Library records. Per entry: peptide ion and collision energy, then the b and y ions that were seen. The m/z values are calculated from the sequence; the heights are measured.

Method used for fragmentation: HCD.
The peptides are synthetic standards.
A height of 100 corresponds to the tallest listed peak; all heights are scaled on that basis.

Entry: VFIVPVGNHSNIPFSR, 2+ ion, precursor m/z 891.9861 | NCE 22
> 247.144	24.0% <b2+>
> 360.228	54.0% <b3+>
> 459.297	19.0% <b4+>
> 506.272	26.0% <y4+>
> 556.349	4.0% <b5+>
> 655.418	3.0% <b6+>
> 662.841	100.0% <y12++>
> 712.376	22.0% <y13++>
> 768.918	9.0% <y14++>
> 820.431	5.0% <y7+>
> 957.490	3.0% <y8+>
> 963.541	4.0% <b9+>
> 1071.533	3.0% <y9+>
> 1128.554	9.0% <y10+>
> 1227.623	3.0% <y11+>
> 1277.700	14.0% <b12+>
> 1324.676	83.0% <y12+>
> 1423.744	4.0% <y13+>
> 1536.828	2.0% <y14+>

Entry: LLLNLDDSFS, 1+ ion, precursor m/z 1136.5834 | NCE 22
> 227.175	9.0% <b2+>
> 340.259	8.0% <b3+>
> 454.302	64.0% <b4+>
> 455.177	2.0% <y4+>
> 567.386	69.0% <b5+>
> 570.204	5.0% <y5+>
> 682.413	65.0% <b6+>
> 683.288	33.0% <y6+>
> 797.331	34.0% <y7+>
> 797.440	61.0% <b7+>
> 884.472	77.0% <b8+>
> 910.415	53.0% <y8+>
> 1023.499	3.0% <y9+>
> 1031.541	100.0% <b9+>

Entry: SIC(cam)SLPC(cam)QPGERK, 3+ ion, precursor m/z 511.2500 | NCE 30
> 147.113	6.0% <y1+>
> 201.123	25.0% <b2+>
> 293.669	6.0% <y5++>
> 303.214	5.0% <y2+>
> 361.154	21.0% <b3+>
> 437.714	3.0% <y7++>
> 448.186	1.0% <b4+>
> 486.240	100.0% <y8++>
> 489.278	4.0% <y4+>
> 542.782	18.0% <y9++>
> 561.270	2.0% <b5+>
> 586.331	53.0% <y5+>
> 658.323	6.0% <b6+>
> 666.313	60.0% <y11++>
> 714.389	9.0% <y6+>
> 874.420	6.0% <y7+>
> 971.473	51.0% <y8+>
> 1084.557	3.0% <y9+>

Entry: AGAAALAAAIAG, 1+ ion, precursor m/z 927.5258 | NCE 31
> 200.103	4.0% <b3+>
> 271.140	15.0% <b4+>
> 342.177	37.0% <b5+>
> 455.261	47.0% <b6+>
> 526.298	69.0% <b7+>
> 597.336	100.0% <b8+>
> 668.373	69.0% <b9+>
> 781.457	10.0% <b10+>
> 852.494	1.0% <b11+>

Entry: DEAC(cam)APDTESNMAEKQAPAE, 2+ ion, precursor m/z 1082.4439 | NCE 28
> 219.098	8.0% <y2+>
> 245.077	16.0% <b2+>
> 316.114	19.0% <b3+>
> 316.150	100.0% <y3+>
> 387.187	19.0% <y4+>
> 476.145	15.0% <b4+>
> 515.246	2.0% <y5+>
> 547.182	18.0% <b5+>
> 643.341	13.0% <y6+>
> 644.234	4.0% <b6+>
> 772.384	9.0% <y7+>
> 809.357	25.0% <y15++>
> 843.421	10.0% <y8+>
> 844.875	9.0% <y16++>
> 889.354	2.0% <b16++>
> 924.891	8.0% <y17++>
> 960.409	2.0% <y18++>
> 973.399	1.0% <b18++>
> 974.461	4.0% <y9+>
> 1088.504	4.0% <y10+>
> 1175.536	8.0% <y11+>
> 1304.579	2.0% <y12+>
> 1321.467	1.0% <b12+>
> 1405.626	3.0% <y13+>
> 1617.706	7.0% <y15+>

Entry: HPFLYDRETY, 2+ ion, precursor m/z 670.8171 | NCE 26
> 182.081	4.0% <y1+>
> 235.119	80.0% <b2+>
> 283.129	2.0% <y2+>
> 382.187	3.0% <b3+>
> 465.235	1.0% <b7++>
> 495.271	2.0% <b4+>
> 529.756	2.0% <b8++>
> 553.761	1.0% <y8++>
> 568.273	8.0% <y4+>
> 580.280	13.0% <b9++>
> 602.288	100.0% <y9++>
> 658.335	2.0% <b5+>
> 683.299	4.0% <y5+>
> 773.362	2.0% <b6+>
> 846.363	18.0% <y6+>
> 959.447	38.0% <y7+>
> 1106.515	85.0% <y8+>
> 1203.568	56.0% <y9+>

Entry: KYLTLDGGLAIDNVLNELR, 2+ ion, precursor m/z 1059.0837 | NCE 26
> 405.250	16.7% <b3+>
> 619.381	33.3% <b5+>
> 734.408	66.7% <b6+>
> 857.484	33.3% <y7+>
> 961.535	33.3% <b9+>
> 972.511	33.3% <y8+>
> 1032.572	16.7% <b10+>
> 1085.595	33.3% <y9+>
> 1145.656	16.7% <b11+>
> 1156.632	66.7% <y10+>
> 1260.683	16.7% <b12+>
> 1383.759	100.0% <y13+>
> 1498.786	50.0% <y14+>
> 1611.870	16.7% <y15+>
> 1712.918	33.3% <y16+>

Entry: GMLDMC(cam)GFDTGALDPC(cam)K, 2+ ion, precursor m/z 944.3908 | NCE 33
> 147.113	3.0% <y1+>
> 189.069	18.0% <b2+>
> 302.153	6.0% <b3+>
> 307.143	13.0% <y2+>
> 404.196	100.0% <y3+>
> 417.180	13.0% <b4+>
> 519.223	18.0% <y4+>
> 548.221	4.0% <b5+>
> 632.307	8.0% <y5+>
> 703.344	4.0% <y6+>
> 708.251	2.0% <b6+>
> 760.366	13.0% <y7+>
> 861.413	15.0% <y8+>
> 976.440	16.0% <y9+>
> 1123.509	6.0% <y10+>
> 1180.530	25.0% <y11+>
> 1340.561	12.0% <y12+>
> 1471.601	5.0% <y13+>
> 1586.628	4.0% <y14+>

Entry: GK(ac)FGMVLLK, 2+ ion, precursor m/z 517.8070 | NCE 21
> 147.113	8.0% <y1+>
> 228.134	75.0% <b2+>
> 260.197	5.0% <y2+>
> 373.281	5.0% <y3+>
> 375.203	16.0% <b3+>
> 432.224	1.0% <b4+>
> 472.349	3.0% <y4+>
> 489.296	5.0% <y8++>
> 563.265	2.0% <b5+>
> 603.390	2.0% <y5+>
> 660.411	34.0% <y6+>
> 662.333	3.0% <b6+>
> 775.417	3.0% <b7+>
> 807.480	100.0% <y7+>
> 888.501	6.0% <b8+>